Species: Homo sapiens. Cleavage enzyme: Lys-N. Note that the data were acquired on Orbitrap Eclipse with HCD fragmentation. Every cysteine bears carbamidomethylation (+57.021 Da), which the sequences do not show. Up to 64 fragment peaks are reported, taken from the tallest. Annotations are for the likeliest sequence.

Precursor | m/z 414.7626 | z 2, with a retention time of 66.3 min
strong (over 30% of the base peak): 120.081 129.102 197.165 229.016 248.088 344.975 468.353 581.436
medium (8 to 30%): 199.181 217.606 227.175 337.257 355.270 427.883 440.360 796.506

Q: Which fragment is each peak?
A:
int. LL-CO 199.181
int. LL 227.175
y2 248.088
b3-H2O 337.257
b3 355.270
a4 440.360
b4 468.353
b5 581.436

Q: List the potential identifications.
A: KLLLLND
Assignment confidence: 0.95